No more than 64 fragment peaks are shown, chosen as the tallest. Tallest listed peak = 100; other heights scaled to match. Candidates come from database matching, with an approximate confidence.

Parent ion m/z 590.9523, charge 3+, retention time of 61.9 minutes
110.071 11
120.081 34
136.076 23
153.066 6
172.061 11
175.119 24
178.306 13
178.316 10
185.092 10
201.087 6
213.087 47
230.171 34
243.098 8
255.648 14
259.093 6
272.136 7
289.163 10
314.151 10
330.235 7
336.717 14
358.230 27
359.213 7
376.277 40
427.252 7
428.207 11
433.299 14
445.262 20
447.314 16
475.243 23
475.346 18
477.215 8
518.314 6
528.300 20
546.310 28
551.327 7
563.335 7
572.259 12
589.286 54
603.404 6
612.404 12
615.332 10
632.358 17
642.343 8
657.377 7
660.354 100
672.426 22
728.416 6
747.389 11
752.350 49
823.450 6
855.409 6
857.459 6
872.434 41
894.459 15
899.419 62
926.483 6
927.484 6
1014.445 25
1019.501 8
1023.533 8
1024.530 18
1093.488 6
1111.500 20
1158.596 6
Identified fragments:
y1: 175.119
y2: 289.163
y3: 475.243
y4: 589.286
y5: 752.350
y6: 899.419
y7: 1014.445
y8: 1111.500
b1: 358.230
b2: 445.262
b3: 546.310
b4: 660.354
b6: 872.434
b7: 1019.501
y2-NH3: 272.136
y4-NH3: 572.259
y8-H2O: 1093.488
b2-H2O: 427.252
b3-H2O: 528.300
b4-H2O: 642.343
b6-NH3: 855.409
a1: 330.235
a3: 518.314
a4: 632.358
internal-PD-CO: 185.092
internal-PD: 213.087
imm. F: 120.081
imm. Y: 136.076
intact tag: 230.171
Call: (tmt)-QSTNPDFYNWNR
Est. probability: 0.99
Modifications: a TMT 6/10/11-plex tag on the N-terminus
Chemical formula: C76[13C]4H112N21[15N]O24
Precursor mass error: +1.5 ppm
Matched intensity: 66%
Cleavages seen: 11 of 11
Neutral mass: 1769.835 Da
Residues whose order the peaks leave open: none

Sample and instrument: Material from Arabidopsis thaliana was analysed. Proteins were cut into peptides with trypsin. Acquisition: HCD on Orbitrap Fusion Lumos.